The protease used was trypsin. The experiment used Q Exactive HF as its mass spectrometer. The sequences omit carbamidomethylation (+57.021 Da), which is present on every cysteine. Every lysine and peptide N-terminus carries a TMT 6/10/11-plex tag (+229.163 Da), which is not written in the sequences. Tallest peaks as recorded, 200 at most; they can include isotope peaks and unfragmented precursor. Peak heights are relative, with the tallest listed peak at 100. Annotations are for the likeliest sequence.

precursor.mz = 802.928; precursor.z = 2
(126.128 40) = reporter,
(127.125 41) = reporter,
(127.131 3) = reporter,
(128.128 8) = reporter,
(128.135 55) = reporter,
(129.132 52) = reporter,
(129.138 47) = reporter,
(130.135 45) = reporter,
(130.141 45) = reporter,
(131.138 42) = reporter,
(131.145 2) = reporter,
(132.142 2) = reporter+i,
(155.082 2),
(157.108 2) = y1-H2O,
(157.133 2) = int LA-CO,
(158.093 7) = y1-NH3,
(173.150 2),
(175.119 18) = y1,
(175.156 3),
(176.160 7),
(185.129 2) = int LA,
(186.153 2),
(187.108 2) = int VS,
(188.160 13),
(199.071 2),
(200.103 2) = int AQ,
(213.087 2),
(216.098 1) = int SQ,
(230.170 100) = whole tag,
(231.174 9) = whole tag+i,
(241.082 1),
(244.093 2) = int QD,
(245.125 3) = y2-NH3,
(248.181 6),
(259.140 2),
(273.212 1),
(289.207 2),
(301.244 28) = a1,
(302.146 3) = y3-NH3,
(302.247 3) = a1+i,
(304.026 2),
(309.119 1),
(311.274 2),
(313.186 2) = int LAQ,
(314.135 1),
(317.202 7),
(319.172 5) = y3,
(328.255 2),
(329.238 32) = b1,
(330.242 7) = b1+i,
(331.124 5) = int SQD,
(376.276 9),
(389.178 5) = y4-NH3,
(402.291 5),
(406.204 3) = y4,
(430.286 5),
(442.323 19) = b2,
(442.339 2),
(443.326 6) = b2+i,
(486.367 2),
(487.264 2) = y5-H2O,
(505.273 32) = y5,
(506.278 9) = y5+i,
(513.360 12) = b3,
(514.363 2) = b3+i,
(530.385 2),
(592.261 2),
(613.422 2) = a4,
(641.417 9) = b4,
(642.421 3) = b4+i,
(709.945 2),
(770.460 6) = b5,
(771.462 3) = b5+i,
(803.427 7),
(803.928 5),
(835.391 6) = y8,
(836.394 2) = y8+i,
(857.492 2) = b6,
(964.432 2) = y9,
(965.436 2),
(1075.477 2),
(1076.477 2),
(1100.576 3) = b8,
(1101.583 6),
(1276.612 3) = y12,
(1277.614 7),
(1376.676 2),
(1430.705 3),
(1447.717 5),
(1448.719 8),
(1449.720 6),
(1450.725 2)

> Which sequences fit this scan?
VLAQESQDVSGSR (99%)

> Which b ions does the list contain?
b1, b2, b3, b4, b5, b6 and b8.

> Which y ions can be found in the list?
y1, y3, y4, y5, y8, y9 and y12.